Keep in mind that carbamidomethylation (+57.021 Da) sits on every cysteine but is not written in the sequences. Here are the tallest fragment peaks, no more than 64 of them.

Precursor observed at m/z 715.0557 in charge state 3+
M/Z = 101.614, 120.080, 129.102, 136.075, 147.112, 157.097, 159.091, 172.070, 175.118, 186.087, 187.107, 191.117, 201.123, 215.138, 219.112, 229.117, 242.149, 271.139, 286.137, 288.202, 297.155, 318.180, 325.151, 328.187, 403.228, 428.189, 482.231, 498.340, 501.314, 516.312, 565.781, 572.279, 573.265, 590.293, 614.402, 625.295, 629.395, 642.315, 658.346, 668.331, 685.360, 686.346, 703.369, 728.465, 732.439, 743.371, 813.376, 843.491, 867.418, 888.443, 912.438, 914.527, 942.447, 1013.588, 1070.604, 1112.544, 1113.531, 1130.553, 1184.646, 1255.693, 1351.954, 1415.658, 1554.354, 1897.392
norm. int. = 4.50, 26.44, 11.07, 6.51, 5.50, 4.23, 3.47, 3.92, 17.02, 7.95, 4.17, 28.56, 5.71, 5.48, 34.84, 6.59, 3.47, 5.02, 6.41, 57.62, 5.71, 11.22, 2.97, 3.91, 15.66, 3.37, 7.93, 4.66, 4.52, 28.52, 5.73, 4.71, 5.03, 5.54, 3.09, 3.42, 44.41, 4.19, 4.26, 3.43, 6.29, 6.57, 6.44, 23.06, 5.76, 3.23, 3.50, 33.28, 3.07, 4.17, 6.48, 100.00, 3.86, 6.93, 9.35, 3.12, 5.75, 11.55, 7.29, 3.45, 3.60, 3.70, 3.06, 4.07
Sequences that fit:
#1 AFVGNTIGQANGVADVLLDLR [0.99]
Mass error: +0.9 ppm | Backbone bonds with an ion: 14 of 20 | Observed mass: 2142.145 Da | Order not shown by the fragments: A1-F2, G4-T6, G8-Q9, A10-G12
Matched peaks: 914.53 (y8), 288.20 (y2), 629.40 (y5), 219.11 (b2), 843.49 (y7), 191.12 (a2), 516.31 (y4), 120.08 (imm. F), 728.47 (y6), 175.12 (y1), 403.23 (y3), 1130.55 (b12), 318.18 (b3), 129.10 (internal-VG-CO), 186.09 (internal-GQ), 1013.59 (y9), 229.12 (internal-LD), 686.35 (b7-NH3), 703.37 (b7), 286.14 (internal-VAD), 685.36 (b7-H2O), 1113.53 (b12-NH3), 201.12 (internal-LD-CO), 590.29 (b6), 215.14 (internal-TI), 573.27 (b6-NH3), 271.14 (internal-VGN), 572.28 (b6-H2O), 157.10 (internal-VG), 172.07 (internal-GN), 328.19 (internal-DVL), 1255.69 (y12), 743.37 (b8-NH3), 1112.54 (b12-H2O)

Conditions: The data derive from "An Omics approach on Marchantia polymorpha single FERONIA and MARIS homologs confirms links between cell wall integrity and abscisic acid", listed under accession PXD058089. Organism: Marchantia polymorpha. Conditions of this sample: run type: fraction series; material: thallus with rhizoids; pooled conditions: Tak-1, Tak-2, Mpfer-1, Mpmri-1; extract: strong cation exchange fractionation; fraction: SCX fraction 8. Protein cleavage by trypsin. Data were collected with HCD fragmentation on Q Exactive Plus.